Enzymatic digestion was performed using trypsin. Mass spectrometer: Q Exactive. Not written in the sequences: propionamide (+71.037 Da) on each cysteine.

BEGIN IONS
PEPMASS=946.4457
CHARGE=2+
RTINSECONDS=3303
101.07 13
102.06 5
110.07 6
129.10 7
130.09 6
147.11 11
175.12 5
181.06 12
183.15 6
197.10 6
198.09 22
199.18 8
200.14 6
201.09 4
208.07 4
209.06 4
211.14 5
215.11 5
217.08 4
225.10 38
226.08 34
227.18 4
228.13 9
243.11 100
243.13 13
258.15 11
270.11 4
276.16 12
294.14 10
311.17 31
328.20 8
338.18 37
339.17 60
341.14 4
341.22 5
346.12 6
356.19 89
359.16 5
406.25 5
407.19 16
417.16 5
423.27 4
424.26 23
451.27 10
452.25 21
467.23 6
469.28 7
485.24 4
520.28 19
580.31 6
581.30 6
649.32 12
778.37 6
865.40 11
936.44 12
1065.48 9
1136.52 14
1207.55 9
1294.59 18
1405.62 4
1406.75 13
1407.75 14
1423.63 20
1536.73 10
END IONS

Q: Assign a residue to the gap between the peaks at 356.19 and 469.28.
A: A gap of 113.09 fits leucine or isoleucine (L/I), residue mass 113.08.

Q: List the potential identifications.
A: QNLIESAAEASEELMEK
Confidence: 0.90
Runners-up: none close

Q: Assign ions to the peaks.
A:
b2	243.11
b3	356.19
b3-NH3	339.17
b2-H2O	225.10
b3-H2O	338.18
b2-NH3	226.08
b4-NH3	452.25
y13	1423.63
y4	520.28
y12	1294.59
y10	1136.52
a1	101.07
internal IE	243.13
y5	649.32
y2	276.16
y8	936.44
y7	865.40
y2-H2O	258.15
y1	147.11
b4-H2O	451.27
y14	1536.73
internal NL	228.13
y11	1207.55
y9	1065.48
a3	328.20
internal LI-CO	199.18
b4	469.28
y1-H2O	129.10
b5-H2O	580.31
internal NL-CO	200.14
y6	778.37
internal SEE	346.12
b5-NH3	581.30
y1-NH3	130.09
a2	215.11
internal NLI	341.22
internal EASE	417.16
internal ESAA	359.16
immonium E	102.06
internal LI	227.18
y13-H2O	1405.62
internal ES	217.08
internal AE	201.09

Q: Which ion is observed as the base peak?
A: Peak m/z 243.11 -> b2: the first 2 residues (QN), charge 1+.

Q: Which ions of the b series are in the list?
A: b2, b3 and b4.

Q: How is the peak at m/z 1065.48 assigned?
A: The ion y9 gives the peak at m/z 1065.48; it corresponds to the last 9 residues (EASEELMEK), charge 1+.